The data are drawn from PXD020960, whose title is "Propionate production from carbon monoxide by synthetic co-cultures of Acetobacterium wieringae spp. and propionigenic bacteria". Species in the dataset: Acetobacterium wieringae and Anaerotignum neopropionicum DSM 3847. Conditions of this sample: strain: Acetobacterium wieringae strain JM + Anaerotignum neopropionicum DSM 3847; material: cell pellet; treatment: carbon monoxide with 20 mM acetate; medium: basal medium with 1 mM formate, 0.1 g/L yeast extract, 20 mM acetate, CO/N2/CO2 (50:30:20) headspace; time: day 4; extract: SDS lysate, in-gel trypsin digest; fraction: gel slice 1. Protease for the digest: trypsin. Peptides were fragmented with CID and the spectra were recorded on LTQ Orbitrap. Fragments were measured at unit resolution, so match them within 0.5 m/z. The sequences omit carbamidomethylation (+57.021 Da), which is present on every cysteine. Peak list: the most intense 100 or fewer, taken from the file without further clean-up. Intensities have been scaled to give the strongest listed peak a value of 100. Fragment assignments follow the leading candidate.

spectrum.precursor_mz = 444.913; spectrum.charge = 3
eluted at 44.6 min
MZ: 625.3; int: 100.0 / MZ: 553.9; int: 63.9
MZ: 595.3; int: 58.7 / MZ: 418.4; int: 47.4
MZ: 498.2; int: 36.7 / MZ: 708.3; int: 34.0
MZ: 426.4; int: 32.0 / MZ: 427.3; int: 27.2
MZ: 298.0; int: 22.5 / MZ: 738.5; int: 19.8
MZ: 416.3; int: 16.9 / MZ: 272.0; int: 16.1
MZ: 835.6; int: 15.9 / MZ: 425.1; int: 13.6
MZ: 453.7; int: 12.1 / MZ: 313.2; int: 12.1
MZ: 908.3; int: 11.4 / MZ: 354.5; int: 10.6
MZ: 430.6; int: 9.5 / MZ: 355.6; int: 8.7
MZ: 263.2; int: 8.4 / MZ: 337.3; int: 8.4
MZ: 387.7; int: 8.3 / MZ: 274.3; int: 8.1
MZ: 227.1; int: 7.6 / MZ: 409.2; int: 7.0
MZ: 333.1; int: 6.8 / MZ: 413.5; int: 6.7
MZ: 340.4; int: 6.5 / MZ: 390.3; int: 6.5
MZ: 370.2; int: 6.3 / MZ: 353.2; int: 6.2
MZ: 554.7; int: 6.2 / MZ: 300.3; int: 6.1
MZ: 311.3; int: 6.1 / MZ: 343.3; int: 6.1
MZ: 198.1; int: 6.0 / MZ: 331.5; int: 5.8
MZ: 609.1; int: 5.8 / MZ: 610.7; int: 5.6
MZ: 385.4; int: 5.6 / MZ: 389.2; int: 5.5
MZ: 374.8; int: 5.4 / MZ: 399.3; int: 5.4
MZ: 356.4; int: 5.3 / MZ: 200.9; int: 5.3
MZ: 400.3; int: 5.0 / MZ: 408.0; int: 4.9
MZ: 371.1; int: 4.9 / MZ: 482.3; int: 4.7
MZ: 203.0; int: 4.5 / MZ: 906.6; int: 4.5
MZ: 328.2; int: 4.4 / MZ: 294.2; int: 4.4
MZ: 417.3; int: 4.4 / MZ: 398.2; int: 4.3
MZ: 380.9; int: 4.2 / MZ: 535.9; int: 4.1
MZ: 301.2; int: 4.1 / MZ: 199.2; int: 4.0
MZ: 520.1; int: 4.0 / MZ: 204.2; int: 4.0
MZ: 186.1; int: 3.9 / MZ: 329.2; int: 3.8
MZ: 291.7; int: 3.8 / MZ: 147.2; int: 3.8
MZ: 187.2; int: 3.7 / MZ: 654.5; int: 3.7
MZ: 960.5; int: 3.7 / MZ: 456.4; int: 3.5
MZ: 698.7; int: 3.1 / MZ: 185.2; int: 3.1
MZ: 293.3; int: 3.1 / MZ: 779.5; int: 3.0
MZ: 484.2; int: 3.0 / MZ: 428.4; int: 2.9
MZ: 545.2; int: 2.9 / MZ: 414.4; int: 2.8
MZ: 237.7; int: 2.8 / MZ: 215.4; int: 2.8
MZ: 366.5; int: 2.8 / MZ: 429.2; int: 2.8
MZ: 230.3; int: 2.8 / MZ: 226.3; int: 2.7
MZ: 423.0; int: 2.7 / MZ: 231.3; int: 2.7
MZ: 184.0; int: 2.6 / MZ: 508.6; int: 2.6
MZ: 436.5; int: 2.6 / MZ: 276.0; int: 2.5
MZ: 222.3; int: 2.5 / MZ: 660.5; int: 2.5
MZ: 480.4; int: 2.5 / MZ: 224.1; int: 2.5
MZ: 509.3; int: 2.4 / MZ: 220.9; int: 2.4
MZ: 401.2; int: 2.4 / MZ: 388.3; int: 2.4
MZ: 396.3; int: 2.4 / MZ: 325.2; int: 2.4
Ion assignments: 147.2 is y1 +K, 294.2 is y2 +F, 425.1 is y3 +M, 625.3 is y5 +AE, 313.2 is y5^2+, 738.5 is y6 +L, 835.6 is y7 +P, 418.4 is y7^2+, 906.6 is y8 +A, 453.7 is y8^2+, 553.9 is y10^2+ +AE, 227.1 is b2 +IL, 498.2 is b5 +AEA, 595.3 is b6 +P, 708.3 is b7 +L, 354.5 is b7^2+, 779.5 is b8 +A, 908.3 is b9 +E, 298.0 is b3 or b6^2+
Top hit: ILAEAPLAEMFK [99%]
Mods: none; Formula: C62H101N13O17S; Calculated mass: 1331.7159 Da; Share of listed intensity explained: 53%; Cleavages seen: 9 of 11; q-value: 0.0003